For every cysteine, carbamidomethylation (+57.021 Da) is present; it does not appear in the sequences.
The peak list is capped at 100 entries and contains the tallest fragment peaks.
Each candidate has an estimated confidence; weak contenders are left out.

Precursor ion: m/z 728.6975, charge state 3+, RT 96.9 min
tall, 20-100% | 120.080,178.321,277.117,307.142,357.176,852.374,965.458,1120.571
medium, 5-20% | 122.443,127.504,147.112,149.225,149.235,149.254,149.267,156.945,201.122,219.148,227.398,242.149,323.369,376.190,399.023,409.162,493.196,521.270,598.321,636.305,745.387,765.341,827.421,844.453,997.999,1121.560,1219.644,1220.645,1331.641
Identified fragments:
ion	m/z
imm(F)	120.080
y1	147.112
a2	201.122
int. QL	242.149
int. FE	277.117
y2	307.142
b3	357.176
y4	521.270
b5	598.321
y5	636.305
b6	745.387
y6	765.341
b7-NH3	827.421
b7	844.453
y7	852.374
y8	965.458
b9	1120.571
b10	1219.644
b10 iso1	1220.645
Candidate: LDQLQFVFEVISEDTICK (99%)
Chemical formula: C98H154N22O32S | Monoisotopic mass: 2183.0820 Da | Error: -5.2 ppm | Intensity explained: 68% | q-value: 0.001 | Species: Methanococcus maripaludis | Termini: one end was not made by the enzyme | Order taken from the database: L1-Q3, L4-Q5, F8-E9, T15-I16

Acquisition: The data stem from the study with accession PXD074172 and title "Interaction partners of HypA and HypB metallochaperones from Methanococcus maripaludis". Material from Methanococcus maripaludis was analysed. The digest was prepared with trypsin. The measurements were made on Orbitrap Fusion Lumos.